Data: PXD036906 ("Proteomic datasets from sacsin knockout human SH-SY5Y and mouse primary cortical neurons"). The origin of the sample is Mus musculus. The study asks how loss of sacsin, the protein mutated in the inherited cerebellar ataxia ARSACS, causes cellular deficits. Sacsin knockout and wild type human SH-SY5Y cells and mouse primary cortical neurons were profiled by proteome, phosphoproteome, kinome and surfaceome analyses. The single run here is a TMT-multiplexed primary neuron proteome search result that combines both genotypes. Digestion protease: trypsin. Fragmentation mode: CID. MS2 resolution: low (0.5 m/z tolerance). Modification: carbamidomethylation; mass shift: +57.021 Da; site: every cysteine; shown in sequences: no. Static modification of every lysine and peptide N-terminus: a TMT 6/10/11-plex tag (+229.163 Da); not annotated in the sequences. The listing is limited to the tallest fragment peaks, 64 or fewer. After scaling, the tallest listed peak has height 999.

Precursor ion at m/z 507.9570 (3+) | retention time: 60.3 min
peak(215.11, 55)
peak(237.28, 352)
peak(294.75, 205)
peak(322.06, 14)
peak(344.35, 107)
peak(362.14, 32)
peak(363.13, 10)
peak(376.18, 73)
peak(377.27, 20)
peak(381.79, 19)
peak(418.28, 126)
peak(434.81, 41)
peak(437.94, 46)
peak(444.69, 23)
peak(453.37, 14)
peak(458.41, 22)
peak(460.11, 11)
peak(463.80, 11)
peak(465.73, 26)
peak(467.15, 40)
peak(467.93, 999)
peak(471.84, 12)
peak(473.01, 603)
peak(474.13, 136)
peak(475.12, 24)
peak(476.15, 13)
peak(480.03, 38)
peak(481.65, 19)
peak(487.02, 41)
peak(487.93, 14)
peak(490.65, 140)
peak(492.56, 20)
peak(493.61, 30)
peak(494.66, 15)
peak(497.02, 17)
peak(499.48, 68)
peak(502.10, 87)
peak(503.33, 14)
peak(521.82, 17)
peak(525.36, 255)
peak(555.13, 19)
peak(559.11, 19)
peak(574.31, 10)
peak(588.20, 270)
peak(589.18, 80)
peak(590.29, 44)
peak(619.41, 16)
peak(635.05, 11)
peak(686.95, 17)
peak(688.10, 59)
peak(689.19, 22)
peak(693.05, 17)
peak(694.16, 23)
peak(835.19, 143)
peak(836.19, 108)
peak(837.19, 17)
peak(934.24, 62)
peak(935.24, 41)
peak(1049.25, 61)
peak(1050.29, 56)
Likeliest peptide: LSEEFVDPK (99%)
Mods: only the fixed ones
Molecular formula: C64[13C]8H114N12[15N]2O21
Matched intensity: 76%
Bond coverage: 5 of 8
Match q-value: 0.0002
Stretches of unproven order: L1-E4
Fragment matches: 376.18 [y1]; 473.01 [y2]; 237.28 [y2^2]; 588.20 [y3]; 294.75 [y3^2]; 688.10 [b4]; 835.19 [b5]; 418.28 [b5^2]; 934.24 [b6]; 467.93 [b6^2]; 1049.25 [b7]; 525.36 [b7^2]; 344.35 [b4^2 or y4^2]; 502.10 [parent-H2O^3]; 377.27 [y1+i]; 474.13 [y2+i]; 589.18 [y3+i]; 689.19 [b4+i]; 935.24 [b6+i]